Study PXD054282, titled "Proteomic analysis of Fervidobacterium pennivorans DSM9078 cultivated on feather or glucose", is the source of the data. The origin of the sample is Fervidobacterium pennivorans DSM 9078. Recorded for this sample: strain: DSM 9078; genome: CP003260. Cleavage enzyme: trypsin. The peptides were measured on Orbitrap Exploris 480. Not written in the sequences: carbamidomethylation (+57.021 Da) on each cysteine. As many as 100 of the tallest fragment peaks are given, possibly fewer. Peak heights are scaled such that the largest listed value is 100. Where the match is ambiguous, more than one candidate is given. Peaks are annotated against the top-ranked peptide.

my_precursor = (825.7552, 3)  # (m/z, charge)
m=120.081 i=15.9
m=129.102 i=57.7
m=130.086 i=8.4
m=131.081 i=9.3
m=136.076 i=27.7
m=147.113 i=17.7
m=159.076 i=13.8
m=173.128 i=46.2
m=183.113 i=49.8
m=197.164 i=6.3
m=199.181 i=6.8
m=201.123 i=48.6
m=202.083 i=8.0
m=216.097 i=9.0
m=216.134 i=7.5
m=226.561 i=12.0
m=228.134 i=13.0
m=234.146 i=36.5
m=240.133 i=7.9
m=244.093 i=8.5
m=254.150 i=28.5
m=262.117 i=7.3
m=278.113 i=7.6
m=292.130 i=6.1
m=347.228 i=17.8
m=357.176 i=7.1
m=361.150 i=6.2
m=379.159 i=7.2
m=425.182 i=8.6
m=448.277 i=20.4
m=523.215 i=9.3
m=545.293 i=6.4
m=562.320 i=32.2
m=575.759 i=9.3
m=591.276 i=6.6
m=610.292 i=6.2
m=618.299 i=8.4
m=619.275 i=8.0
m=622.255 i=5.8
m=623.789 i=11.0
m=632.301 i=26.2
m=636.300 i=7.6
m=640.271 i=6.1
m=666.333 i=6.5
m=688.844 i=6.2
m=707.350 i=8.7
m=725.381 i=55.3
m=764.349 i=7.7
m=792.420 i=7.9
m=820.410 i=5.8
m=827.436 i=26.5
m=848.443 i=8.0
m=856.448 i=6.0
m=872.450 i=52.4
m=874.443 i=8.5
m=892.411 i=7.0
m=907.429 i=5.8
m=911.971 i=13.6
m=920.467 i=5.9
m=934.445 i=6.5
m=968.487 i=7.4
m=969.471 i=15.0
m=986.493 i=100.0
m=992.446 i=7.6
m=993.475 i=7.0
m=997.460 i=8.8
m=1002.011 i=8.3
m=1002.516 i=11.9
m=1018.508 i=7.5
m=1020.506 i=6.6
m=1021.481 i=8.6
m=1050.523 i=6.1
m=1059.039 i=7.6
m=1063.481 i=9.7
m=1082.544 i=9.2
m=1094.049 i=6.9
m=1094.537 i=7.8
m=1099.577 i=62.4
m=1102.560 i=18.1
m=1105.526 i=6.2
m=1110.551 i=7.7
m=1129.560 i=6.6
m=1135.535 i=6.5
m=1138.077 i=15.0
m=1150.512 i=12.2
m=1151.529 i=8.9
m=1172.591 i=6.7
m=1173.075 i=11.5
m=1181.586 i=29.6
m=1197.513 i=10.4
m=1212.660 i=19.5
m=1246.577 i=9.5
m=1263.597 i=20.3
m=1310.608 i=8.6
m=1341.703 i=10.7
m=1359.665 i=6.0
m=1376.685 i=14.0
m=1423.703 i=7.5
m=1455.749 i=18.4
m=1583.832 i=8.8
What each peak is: 147.113 = y1 +K, 234.146 = y2 +S, 347.228 = y3 +L, 448.277 = y4 +T, 562.320 = y5 +N, 725.381 = y6 +Y, 872.450 = y7 +F, 986.493 = y8 +N, 1099.577 = y9 +L, 1212.660 = y10 +L, 1341.703 = y11 +E, 1455.749 = y12 +N, 1583.832 = y13 +K, 792.420 = y13^2+, 856.448 = y14^2+ +Q, 1002.011 = y16^2+ +YQ, 1059.039 = y17^2+ +N, 1102.560 = y18^2+ +S, 1138.077 = y19^2+ +A, 1181.586 = y20^2+ +S, 201.123 = b2 +IS, 636.300 = b6, 764.349 = b7 +Q, 892.411 = b8 +Q, 1020.506 = b9 +K, 1263.597 = b11 +NE, 632.301 = b11^2+, 1376.685 = b12 +L, 688.844 = b12^2+, 129.102 = y1-18, 130.086 = y1-17, 216.134 = y2-18, 545.293 = y5-17, 968.487 = y8-18, 969.471 = y8-17, 1082.544 = y9-17, 911.971 = y15-17^2+, 1050.523 = y17-17^2+, 1094.049 = y18-17^2+, 1129.560 = y19-17^2+, 1172.591 = y20-18^2+, 1173.075 = y20-17^2+, 183.113 = b2-18, 254.150 = b3-18, 619.275 = b6-17, 1246.577 = b11-17, 623.789 = b11-17^2+, 1359.665 = b12-17, 173.128 = a2, 131.081 = internal-SA-28, 159.076 = internal-SA, 202.083 = internal-SN, 216.097 = internal-NT, 228.134 = internal-LN, 244.093 = internal-NE, 262.117 = internal-NF, 278.113 = internal-NY, 292.130 = internal-YQ, 357.176 = internal-NEL, 361.150 = internal-YNT-18, 379.159 = internal-YNT, 425.182 = internal-NFY, 120.081 = imm F, 136.076 = imm Y, 1002.516 = y16^2+ iso1
Interpretation: ISASNYQQKNELLNFYNTLSK
Match confidence: very high, 99%
Other candidates: none close
Modified residues: none; Monoisotopic mass: 2474.2442 Da; Intensity explained: 80%; Bonds covered: 20 of 20; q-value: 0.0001; Organism: Fervidobacterium pennivorans; Stretches of unproven order: none